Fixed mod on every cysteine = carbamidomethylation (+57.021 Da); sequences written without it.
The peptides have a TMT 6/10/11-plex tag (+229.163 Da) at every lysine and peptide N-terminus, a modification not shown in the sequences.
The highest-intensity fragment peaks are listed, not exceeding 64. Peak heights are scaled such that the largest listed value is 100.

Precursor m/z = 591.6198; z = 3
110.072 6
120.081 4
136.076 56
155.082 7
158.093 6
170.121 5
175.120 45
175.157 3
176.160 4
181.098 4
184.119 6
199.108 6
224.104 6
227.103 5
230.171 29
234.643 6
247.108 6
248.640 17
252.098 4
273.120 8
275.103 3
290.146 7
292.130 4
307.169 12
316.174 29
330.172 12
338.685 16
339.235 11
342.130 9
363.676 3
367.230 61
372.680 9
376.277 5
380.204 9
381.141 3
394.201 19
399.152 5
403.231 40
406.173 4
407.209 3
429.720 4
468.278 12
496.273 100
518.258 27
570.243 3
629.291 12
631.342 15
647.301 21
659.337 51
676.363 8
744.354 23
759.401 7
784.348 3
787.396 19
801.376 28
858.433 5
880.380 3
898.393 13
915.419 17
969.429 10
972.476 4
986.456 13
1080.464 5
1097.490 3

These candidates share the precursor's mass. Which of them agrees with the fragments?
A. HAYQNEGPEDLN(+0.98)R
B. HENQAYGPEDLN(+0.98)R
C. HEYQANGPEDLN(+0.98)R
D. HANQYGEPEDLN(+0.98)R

C fits best.

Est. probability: 99%
Assignments: Imm-H at 110.072, Imm-Y at 136.076, internal GP at 155.082, y1-17 at 158.093, y1 at 175.120, b1^2 at 184.119, internal PE-28 at 199.108, internal PE at 227.103, tag ion at 230.171, b2^2 at 248.640, y2-17 at 273.120, y2 at 290.146, internal YQ at 292.130, b3^2 at 330.172, a1 at 339.235, internal PED at 342.130, y6-18^2 at 363.676, b1 at 367.230, y6^2 at 372.680, b4^2 at 394.201, internal GPED at 399.152, y3 at 403.231, b5^2 at 429.720, a2 at 468.278, b2 at 496.273, y4 at 518.258, internal PEDLN(+0.98) at 570.243, y5-18 at 629.291, a3 at 631.342, y5 at 647.301, b3 at 659.337, y6 at 744.354, a4 at 759.401, y7-17 at 784.348, b4 at 787.396, y7 at 801.376, b5 at 858.433, y8-17 at 898.393, y8 at 915.419, y9-17 at 969.429, b6 at 972.476, y9 at 986.456, y10-17 at 1097.490